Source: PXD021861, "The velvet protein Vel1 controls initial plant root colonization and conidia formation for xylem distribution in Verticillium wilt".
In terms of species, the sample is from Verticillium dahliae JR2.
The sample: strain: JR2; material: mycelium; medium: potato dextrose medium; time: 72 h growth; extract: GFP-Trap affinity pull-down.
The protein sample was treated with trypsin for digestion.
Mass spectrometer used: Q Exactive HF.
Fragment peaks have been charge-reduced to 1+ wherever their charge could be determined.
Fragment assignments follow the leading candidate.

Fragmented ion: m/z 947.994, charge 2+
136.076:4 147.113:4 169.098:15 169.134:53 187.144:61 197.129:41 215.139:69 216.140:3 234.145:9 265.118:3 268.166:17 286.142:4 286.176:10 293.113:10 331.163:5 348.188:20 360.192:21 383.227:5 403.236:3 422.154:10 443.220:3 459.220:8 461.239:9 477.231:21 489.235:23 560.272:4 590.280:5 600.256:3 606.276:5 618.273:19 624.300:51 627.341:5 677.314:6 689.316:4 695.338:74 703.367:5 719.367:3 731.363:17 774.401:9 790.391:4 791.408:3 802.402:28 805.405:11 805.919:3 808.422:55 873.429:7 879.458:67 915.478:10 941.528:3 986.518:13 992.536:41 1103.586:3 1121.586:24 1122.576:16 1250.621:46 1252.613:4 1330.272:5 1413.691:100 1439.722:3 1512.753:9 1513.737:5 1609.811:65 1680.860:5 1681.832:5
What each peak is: 136.076 Imm-Y | 147.113 y(1) | 169.098 internal AP | 187.144 a(2) | 197.129 b(2)-H2O | 215.139 b(2) | 216.140 b(2) M+1 | 234.145 y(2) | 265.118 internal YE-CO | 268.166 b(3)-H2O | 286.176 b(3) | 293.113 internal YE | 331.163 y(3)-NH3 | 348.188 y(3) | 360.192 internal PVY | 383.227 b(4) | 403.236 internal ALAF | 422.154 internal YEE | 459.220 y(4)-H2O | 461.239 internal LAFE | 477.231 y(4) | 489.235 internal PVYE | 618.273 internal PVYEE | 624.300 y(5) | 695.338 y(6) | 731.363 internal PVYEEL | 774.401 b(7) | 805.405 y(14)(2+) | 808.422 y(7) | 879.458 y(8) | 992.536 y(9) | 1121.586 y(10) | 1250.621 y(11) | 1413.691 y(12) | 1512.753 y(13) | 1609.811 y(14) | 1680.860 y(15)
Call: TLAPVYEELALAFENSK
Assignment confidence: 99%
Not ruled out: n/a
Formula: C87H135N19O28
Theoretical neutral mass: 1893.9724 Da
Explained intensity: 82%
Cleavages seen: 15 of 16
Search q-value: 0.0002
Order not fixed by the main ion series: T1-L2